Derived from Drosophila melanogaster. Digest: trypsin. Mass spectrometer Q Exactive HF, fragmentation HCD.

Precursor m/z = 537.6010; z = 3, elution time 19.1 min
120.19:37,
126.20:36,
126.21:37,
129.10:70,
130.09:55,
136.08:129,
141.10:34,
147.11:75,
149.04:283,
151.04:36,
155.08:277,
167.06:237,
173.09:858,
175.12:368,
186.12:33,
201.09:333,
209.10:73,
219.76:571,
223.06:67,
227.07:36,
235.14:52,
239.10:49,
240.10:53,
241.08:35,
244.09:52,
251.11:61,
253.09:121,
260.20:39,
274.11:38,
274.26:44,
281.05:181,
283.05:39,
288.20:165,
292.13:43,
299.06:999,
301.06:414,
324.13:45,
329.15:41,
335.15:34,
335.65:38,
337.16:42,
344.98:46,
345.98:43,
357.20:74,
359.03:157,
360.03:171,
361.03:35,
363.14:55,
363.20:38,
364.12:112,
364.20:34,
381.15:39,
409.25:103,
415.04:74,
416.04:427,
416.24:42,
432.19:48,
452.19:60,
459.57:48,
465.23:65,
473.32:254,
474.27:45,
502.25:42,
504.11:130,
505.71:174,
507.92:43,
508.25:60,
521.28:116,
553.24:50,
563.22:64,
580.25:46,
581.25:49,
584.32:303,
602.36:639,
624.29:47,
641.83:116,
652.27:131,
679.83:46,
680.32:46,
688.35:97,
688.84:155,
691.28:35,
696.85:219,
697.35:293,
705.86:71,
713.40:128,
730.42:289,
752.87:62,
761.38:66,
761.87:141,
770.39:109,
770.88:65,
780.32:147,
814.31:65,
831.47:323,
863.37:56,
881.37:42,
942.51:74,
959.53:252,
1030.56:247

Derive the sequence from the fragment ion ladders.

The precursor at m/z 537.6010 with charge 3+ has a neutral mass of 1609.781 Da.

y ladder (C-terminus first), start = water + proton (19.018):
y1 175.12: +156.10 = R
y2 288.20: +113.08 = L/I
y3 473.32: +185.12 = K(+57.02)
y4 602.36: +129.04 = E
y5 730.42: +128.06 = Q
y6 831.47: +101.05 = T
y7 959.53: +128.06 = Q
y8 1030.56: +71.03 = A
Intact peptide (MH+) less the final y ion: 580.23 = a gap that this step does not resolve

The b series goes from the N-terminus, and its starting value is a proton (1.007):
b2 201.09: +200.08 = a gap (could be A + E, in either order)
b3 329.15: +128.06 = Q
b? 652.27: +323.12 = a gap (could be H + W, in either order)
b? 780.32: +128.05 = Q
b? 881.37: +101.05 = T

Across the two ladders, b 329.15 to the complement of y 1030.56: 252.09 = a gap (could be D + H, in either order)

Putting the steps together: [200.08]Q[252.09]AQTQEK(cam)LR. This is not a full sequence. Each L may be isoleucine.

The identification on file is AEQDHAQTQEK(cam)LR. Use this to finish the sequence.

The gap of 200.08 is AE, calculated 200.080.
The gap of 252.09 is DH, calculated 252.086.
Its calculated mass is 1609.781 Da, and the precursor gives 1609.781.

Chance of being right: 0.90
Interpreted peaks: 173.09 -> a2; 175.12 -> y1; 201.09 -> b2; 209.10 -> int(HA); 244.09 -> int(QD); 253.09 -> int(DH); 288.20 -> y2; 324.13 -> int(DHA); 329.15 -> b3; 337.16 -> int(HAQ); 357.20 -> y5-NH3^2; 416.24 -> y6^2; 432.19 -> b8-H2O^2; 452.19 -> int(QDHA); 473.32 -> y3; 563.22 -> b5-H2O; 584.32 -> y9^2; 602.36 -> y4; 641.83 -> y10^2; 652.27 -> b6; 696.85 -> y11-H2O^2; 697.35 -> y11-NH3^2; 705.86 -> y11^2; 713.40 -> y5-NH3; 730.42 -> y5; 761.38 -> y12-H2O^2; 761.87 -> y12-NH3^2; 770.39 -> y12^2; 780.32 -> b7; 831.47 -> y6; 863.37 -> b8-H2O; 881.37 -> b8; 942.51 -> y7-NH3; 959.53 -> y7; 1030.56 -> y8